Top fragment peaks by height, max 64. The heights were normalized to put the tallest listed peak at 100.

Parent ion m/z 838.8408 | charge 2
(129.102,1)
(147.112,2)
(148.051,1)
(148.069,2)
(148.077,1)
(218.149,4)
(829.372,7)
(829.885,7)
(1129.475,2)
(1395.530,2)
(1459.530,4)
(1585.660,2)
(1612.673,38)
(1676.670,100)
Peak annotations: 129.102 -> y1-H2O | 147.112 -> y1 | 218.149 -> y2 | 1395.530 -> b13-CH4SO | 1459.530 -> b13 | 1676.670 -> parent
Proposed peptide: M(+15.99)EDGVGC(+57.02)LETAEEAK plus a sodium ion in place of a proton (+21.982 Da), site not determined
Confidence: toss-up, 40%
Observed mass: 1675.667 Da

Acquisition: Taxon: Mus musculus. Short-term expanded CD4+ T cells were lysed in n-dodecyl-β-maltoside buffer. Affinity purification was on Strep-Tactin beads with D-biotin elution, then tryptic digestion. Analysis was on an Orbitrap Fusion Lumos using DDA HCD for the spectral library and SWATH-MS for quantification. Sample details: material: CD4+ effector T cells; extract: Strep-Tactin affinity purification of PD-1 complexes. Peptides were produced with trypsin as the protease. Data were collected on Orbitrap Fusion Lumos. The peak lists were processed by MaxQuant, which moves fragments of known charge to their 1+ m/z.